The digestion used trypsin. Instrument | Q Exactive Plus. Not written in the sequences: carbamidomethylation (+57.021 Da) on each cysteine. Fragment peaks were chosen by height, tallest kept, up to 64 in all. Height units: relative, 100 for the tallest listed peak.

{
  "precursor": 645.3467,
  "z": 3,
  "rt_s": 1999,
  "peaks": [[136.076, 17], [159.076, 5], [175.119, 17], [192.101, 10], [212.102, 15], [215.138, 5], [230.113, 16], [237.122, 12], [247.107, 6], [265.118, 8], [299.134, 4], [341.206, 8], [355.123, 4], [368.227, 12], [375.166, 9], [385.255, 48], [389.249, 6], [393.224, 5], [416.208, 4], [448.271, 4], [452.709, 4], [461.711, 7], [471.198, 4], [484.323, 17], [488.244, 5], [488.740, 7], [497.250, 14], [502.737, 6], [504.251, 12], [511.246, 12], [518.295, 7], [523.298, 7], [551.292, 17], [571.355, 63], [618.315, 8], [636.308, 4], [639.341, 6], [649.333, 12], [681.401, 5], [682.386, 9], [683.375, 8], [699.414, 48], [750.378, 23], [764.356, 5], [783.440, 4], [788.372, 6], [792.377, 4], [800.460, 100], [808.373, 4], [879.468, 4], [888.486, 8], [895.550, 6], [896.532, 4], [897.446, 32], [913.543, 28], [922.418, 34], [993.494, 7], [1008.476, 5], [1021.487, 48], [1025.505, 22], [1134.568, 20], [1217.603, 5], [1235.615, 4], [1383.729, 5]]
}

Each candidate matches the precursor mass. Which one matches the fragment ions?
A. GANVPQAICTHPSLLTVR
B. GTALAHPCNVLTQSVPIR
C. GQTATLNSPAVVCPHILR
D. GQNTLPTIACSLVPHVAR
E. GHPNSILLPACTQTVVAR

It's B: GTALAHPCNVLTQSVPIR.

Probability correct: 0.99
Identified fragments: [(175.119, "y1 +R"), (385.255, "y3 +PI"), (484.323, "y4 +V"), (571.355, "y5 +S"), (699.414, "y6 +Q"), (800.460, "y7 +T"), (913.543, "y8 +L"), (1383.729, "y12"), (888.486, "y16^2"), (159.076, "b2 +GT"), (230.113, "b3 +A"), (551.292, "b6 +LAH"), (808.373, "b8 +PC"), (922.418, "b9 +N"), (461.711, "b9^2"), (1021.487, "b10 +V"), (511.246, "b10^2"), (1134.568, "b11 +L"), (1235.615, "b12 +T"), (618.315, "b12^2"), (368.227, "y3-NH3"), (681.401, "y6-H2O"), (682.386, "y6-NH3"), (341.206, "y6-H2O^2"), (783.440, "y7-NH3"), (448.271, "y8-H2O^2"), (879.468, "y16-H2O^2"), (212.102, "b3-H2O"), (452.709, "b9-H2O^2"), (502.737, "b10-NH3^2"), (1217.603, "b12-H2O"), (523.298, "a6"), (993.494, "a10"), (639.341, "parent-H2O^3"), (215.138, "internal-LT"), (393.224, "internal-ALAH"), (471.198, "internal-PCNV")]